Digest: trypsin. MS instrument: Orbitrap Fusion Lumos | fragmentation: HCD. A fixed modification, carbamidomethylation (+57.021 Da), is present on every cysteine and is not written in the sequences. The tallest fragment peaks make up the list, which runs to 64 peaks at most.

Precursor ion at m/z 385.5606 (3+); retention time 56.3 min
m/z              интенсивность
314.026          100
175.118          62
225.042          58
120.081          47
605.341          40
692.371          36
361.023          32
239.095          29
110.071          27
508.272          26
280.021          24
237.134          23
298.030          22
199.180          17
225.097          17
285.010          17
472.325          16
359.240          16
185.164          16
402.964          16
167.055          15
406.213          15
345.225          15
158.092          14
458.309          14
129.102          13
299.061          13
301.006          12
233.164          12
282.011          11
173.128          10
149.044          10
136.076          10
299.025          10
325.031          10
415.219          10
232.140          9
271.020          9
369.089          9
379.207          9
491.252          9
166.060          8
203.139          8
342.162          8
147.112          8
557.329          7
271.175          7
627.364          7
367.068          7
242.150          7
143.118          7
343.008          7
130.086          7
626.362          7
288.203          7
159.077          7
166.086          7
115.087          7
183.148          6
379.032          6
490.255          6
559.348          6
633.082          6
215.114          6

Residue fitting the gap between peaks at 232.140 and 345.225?
Delta = 113.085; match: leucine or isoleucine (L/I) (residue mass 113.084).

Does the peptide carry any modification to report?
No, nothing to report.

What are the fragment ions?
175.12 = y1 +R; 232.14 = y2 +G; 345.23 = y3 +I; 605.34 = y5 +PY; 692.37 = y6 +S; 415.22 = y7²⁺ +H; 158.09 = y1-NH3; 215.11 = y2-NH3; 406.21 = y7-H2O²⁺; 199.18 = a2; 110.07 = imm(H); 136.08 = imm(Y)

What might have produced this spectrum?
{"LLVHSPYIGR": "99%"}

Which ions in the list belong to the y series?
y1, y2, y3, y5, y6 and y7.